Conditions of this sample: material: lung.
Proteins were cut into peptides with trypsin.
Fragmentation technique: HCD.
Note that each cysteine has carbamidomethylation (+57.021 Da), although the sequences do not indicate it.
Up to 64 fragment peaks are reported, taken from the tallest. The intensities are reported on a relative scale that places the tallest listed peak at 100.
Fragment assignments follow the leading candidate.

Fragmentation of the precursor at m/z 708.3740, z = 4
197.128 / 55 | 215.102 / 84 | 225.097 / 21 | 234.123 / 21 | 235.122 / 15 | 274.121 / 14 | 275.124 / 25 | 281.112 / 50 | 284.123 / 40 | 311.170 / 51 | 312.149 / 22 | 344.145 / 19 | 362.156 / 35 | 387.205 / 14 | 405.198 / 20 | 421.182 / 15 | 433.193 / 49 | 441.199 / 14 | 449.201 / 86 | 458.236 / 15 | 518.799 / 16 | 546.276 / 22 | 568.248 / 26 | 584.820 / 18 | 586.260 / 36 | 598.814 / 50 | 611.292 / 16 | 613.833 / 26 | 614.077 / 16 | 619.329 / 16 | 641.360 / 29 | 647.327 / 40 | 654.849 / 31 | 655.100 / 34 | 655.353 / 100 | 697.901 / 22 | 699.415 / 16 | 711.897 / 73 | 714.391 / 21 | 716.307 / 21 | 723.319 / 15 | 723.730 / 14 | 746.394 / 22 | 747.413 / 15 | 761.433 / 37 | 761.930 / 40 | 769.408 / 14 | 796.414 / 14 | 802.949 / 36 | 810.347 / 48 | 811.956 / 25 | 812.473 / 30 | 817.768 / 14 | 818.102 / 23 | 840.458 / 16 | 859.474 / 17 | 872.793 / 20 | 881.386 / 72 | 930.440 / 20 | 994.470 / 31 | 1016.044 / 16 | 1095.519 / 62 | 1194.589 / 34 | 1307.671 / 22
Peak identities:
y2 +DF: 281.11
y4 +PA: 449.20
y5 +H: 586.26
y6 +H: 723.32
y7 +S: 810.35
y8 +A: 881.39
y8++: 441.20
y9 +L: 994.47
y10 +T: 1095.52
y11 +V: 1194.59
y12 +L: 1307.67
y20+++: 769.41
y23+++ +PVN: 872.79
y23++++: 654.85
b2 +VD: 215.10
y5-H2O: 568.25
b15-H2O++: 859.47
int PAD: 284.12
int PVN: 311.17
int SHH-H2O: 344.15
int SHH: 362.16
int CLL: 387.21
int HPAD: 421.18
int ASHH: 433.19
int PVNF: 458.24
int PVNFKL: 699.42
y23++++ 13C: 655.10
y23++++ 13C2: 655.35
Best hit: VDPVNFKLLSHCLLVTLASHHPADF [very high, 99%]
Mods: only the fixed ones
Calculated monoisotopic mass: 2829.4636 Da
Mass error: +1.2 ppm
Intensity explained: 54%
Stretches of unproven order: V1-D2, P3-N5, F6-L13, P22-A23, D24-F25